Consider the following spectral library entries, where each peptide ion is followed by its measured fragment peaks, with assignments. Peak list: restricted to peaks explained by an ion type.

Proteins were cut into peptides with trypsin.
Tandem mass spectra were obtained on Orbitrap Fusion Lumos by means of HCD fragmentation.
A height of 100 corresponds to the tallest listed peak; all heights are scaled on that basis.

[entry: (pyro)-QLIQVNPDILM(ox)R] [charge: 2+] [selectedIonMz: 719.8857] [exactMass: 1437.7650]
m/z	intensity %	Annotation
175.118	8.9	y1+
200.138	7.6	int(QV-CO)
228.133	6.8	int(QV)
242.148	40.6	int(IQ)
310.211	21.5	a3+
338.205	50.6	b3+
342.175	6.1	int(QVN)
355.232	20.7	int(LIQ)
371.238	7.5	y3-CH4SO+
380.702	10.2	y6++
435.236	13.1	y3+
466.263	45.6	b4+
484.321	13.0	y4-CH4SO+
542.281	10.1	y9-H2O++
548.319	18.5	y4+
565.331	15.9	b5+
663.345	6.7	y5+
696.399	64.1	y6-CH4SO+
760.397	100.0	y6+
810.441	71.2	y7-CH4SO+
857.413	6.1	y7-NH3+
874.439	82.0	y7+
909.508	35.3	y8-CH4SO+
973.506	38.5	y8+
1037.567	8.6	y9-CH4SO+
1084.541	6.4	y9-NH3+
1101.564	9.7	y9+
//
Chance of being right: 99%

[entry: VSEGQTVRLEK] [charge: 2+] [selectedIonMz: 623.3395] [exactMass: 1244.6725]
m/z	intensity %	Annotation
129.101	7.3	y1-H2O+
130.085	9.4	y1-NH3+
147.112	18.3	y1+
159.112	19.6	a2+
169.096	10.3	b2-H2O+
187.107	22.3	b2+
189.086	8.2	int(SE-CO)
217.081	13.6	int(SE)
258.144	7.2	y2-H2O+
274.102	8.7	int(SEG)
276.154	7.6	y2+
298.138	17.0	b3-H2O+
389.238	7.2	y3+
465.770	31.7	y8++
521.286	22.3	y9-H2O++
530.291	38.4	y9++
545.338	23.3	y4+
564.802	12.6	y10-H2O++
573.807	94.4	y10++
614.336	15.6	p-H2O++
644.406	23.7	y5+
745.453	65.7	y6+
857.444	9.4	b8+
873.511	25.6	y7+
913.498	13.1	y8-NH3+
930.532	100.0	y8+
970.526	7.9	b9+
1041.563	9.1	y9-H2O+
1059.573	56.3	y9+
1071.574	7.0	a10+
1099.568	25.7	b10+
1128.595	6.8	y10-H2O+
1129.586	8.8	y10-NH3+
1146.605	53.7	y10+
//
Chance of being right: 99%

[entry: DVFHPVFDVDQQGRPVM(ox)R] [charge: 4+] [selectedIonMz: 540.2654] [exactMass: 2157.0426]
m/z	intensity %	Annotation
169.133	7.4	int(PV-CO)
187.107	97.1	a2+
197.127	5.5	int(PV)
215.101	12.2	b2+
257.138	16.5	int(FH-CO)
285.133	77.1	int(FH)
366.199	5.7	y6++
430.230	10.4	y7++
454.274	8.1	y4-CH4SO+
459.221	10.1	int(PVFD)
462.260	30.7	y8-CH4SO++
471.232	6.7	a4+
485.746	6.7	y8-NH3++
494.258	26.9	y8++
499.227	14.6	b4+
518.272	6.2	y4+
519.773	38.7	y9-CH4SO++
551.772	44.1	y9++
569.307	23.2	y10-CH4SO++
596.280	8.8	b5+
601.305	26.9	y10++
626.819	19.2	y11-CH4SO++
658.819	26.9	y11++
695.347	17.7	b6+
700.353	16.0	y12-CH4SO++
732.353	18.0	y12++
781.888	6.6	y13++
798.413	100.0	y14-CH4SO++
821.902	8.2	y14-NH3++
830.411	85.9	y14++
842.414	6.5	b7+
957.440	26.8	b8+
//
Chance of being right: 99%

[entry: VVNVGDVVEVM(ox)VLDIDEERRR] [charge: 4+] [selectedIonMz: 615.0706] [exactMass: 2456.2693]
m/z	intensity %	Annotation
171.148	67.8	a2+
175.118	69.5	y1+
199.143	34.9	b2+
313.185	49.2	b3+
487.260	54.6	y7++
544.772	29.5	y8++
584.301	33.1	b6+
601.315	73.3	y9++
650.848	87.2	y10++
683.366	33.8	b7+
692.366	52.4	y11-CH4SO++
724.365	100.0	y11++
741.899	39.1	y12-CH4SO++
773.898	60.4	y12++
806.421	43.6	y13-CH4SO++
806.921	48.3	y13-CH4SO++ isotope
829.416	38.6	y13-H2O++
838.419	86.5	y13++
855.954	33.7	y14-CH4SO++
887.954	57.1	y14++
937.487	26.7	y15++
991.513	44.8	y17-CH4SO++
1023.511	68.7	y17++
//
Chance of being right: 99%

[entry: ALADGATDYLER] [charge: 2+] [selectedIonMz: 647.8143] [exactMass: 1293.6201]
m/z	intensity %	Annotation
157.132	77.9	a2+
175.118	20.9	y1+
185.127	53.6	b2+
244.092	10.9	int(ADG)
256.165	8.7	b3+
287.134	10.1	y2-NH3+
300.155	6.6	int(LAD)
417.243	7.8	y3+
562.292	6.5	y4-H2O+
580.306	37.0	y4+
695.333	20.6	y5+
796.379	63.8	y6+
867.415	16.3	y7+
924.436	78.7	y8+
1039.461	71.7	y9+
1093.470	6.5	y10-NH3+
1110.499	100.0	y10+
//
Chance of being right: 99%